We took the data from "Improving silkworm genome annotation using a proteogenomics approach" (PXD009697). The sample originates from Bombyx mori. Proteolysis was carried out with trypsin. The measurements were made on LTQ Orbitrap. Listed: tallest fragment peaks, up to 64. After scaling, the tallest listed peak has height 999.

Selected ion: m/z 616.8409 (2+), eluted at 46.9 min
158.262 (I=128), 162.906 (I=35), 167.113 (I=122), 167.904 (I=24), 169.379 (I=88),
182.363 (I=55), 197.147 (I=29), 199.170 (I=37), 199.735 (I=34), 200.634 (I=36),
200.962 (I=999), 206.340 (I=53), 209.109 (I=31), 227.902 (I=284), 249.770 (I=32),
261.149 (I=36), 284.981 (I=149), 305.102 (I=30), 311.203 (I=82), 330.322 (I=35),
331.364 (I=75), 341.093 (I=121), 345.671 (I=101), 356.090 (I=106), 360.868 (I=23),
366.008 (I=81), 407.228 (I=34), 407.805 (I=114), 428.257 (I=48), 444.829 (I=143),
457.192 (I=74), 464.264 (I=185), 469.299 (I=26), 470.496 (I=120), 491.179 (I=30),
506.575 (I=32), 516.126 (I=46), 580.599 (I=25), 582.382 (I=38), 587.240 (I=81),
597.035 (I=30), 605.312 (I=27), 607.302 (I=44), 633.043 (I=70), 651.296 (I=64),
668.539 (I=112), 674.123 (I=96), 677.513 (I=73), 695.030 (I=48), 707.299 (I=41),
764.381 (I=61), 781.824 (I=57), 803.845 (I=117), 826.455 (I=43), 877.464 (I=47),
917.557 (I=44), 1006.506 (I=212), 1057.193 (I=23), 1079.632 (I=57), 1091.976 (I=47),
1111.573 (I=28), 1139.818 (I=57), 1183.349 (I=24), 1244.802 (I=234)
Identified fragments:
407.23	y3
469.30	b4
582.38	b5
651.30	y5
764.38	y6
826.46	b7
877.46	y7
1006.51	y8
Match: IIQ(+0.98)LLDEYPK
Probability: 0.70
Alternatives: none of these (0.30)
Neutral mass: 1231.667 Da